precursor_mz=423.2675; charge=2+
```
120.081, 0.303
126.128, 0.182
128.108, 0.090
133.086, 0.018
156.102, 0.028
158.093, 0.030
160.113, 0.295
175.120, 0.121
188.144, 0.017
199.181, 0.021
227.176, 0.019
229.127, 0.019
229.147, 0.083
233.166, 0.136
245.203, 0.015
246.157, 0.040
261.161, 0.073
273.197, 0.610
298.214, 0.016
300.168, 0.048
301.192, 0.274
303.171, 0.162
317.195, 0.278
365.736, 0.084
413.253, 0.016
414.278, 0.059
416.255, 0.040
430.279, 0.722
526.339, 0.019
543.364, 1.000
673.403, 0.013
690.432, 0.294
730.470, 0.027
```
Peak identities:
175.120 y(1)
246.157 y(2)
317.195 y(3)
430.279 y(4)
543.364 y(5)
690.432 y(6)
156.102 b(1)
303.171 b(2)
416.255 b(3)
158.093 y(1)-NH3
300.168 y(3)-NH3
413.253 y(4)-NH3
526.339 y(5)-NH3
673.403 y(6)-NH3
128.108 a(1)
199.181 int. LL-CO
227.176 int. LL
233.166 int. FL-CO
261.161 int. FL
298.214 int. LLA
120.081 immonium F
Possible sequences:
- (+42.01)-IFLLAAR (confidence 99%)
Elemental formula: C41H68N10O9; Theoretical neutral mass: 844.5171 Da; Precursor mass error: +4.0 ppm; Intensity explained: 67%; Protein: Tubby-related protein 3 (TULP3, O75386); Location: 233-239; Measured neutral mass: 844.520 Da; Order taken from the database: none

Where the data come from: Sample species: Homo sapiens. Proteins were digested with trypsin. How were the ions fragmented? By HCD.